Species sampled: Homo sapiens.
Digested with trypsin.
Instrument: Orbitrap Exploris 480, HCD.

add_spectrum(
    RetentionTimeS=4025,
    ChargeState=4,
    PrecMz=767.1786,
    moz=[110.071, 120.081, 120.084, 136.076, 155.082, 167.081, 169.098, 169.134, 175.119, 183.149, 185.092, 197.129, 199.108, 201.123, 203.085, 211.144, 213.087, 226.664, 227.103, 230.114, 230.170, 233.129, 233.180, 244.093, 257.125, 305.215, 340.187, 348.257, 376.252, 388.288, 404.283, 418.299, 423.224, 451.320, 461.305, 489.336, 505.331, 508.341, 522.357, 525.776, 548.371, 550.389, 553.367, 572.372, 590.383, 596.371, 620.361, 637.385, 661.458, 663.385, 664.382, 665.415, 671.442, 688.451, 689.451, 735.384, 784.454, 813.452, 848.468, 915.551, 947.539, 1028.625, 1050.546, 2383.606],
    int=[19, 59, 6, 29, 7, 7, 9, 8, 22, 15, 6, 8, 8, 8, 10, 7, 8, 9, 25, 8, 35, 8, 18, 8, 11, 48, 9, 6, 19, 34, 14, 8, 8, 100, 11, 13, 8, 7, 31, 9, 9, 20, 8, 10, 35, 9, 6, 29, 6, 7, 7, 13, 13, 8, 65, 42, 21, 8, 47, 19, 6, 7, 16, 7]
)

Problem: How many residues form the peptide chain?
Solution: It has 19 residues.

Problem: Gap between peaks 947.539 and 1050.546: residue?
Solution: A difference of 103.007 is observed; it matches cysteine (C), residue mass 103.009.

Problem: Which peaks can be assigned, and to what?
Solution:
451.320,y(1) +K[TMTpro]
550.389,y(2) +V
665.415,y(3) +D
404.283,b(1) +[TMTpro]-V
505.331,b(2) +T
620.361,b(3) +D
735.384,b(4) +D
848.468,b(5) +L
947.539,b(6) +V
1050.546,b(7) +C
136.076,imm. Y
305.215,intact tag

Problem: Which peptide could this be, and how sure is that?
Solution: [TMTpro]-VTDDLVCLVYK[TMTpro]TDQAQDVK[TMTpro]
Estimated probability: 0.99

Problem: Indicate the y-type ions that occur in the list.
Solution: y1, y2 and y3.

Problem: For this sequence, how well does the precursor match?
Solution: Calculated m/z: 767.1807; error: -2.7 ppm.

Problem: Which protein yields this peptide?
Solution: Signal recognition particle 9 kDa protein (SRP9, P49458), residues 42 to 60.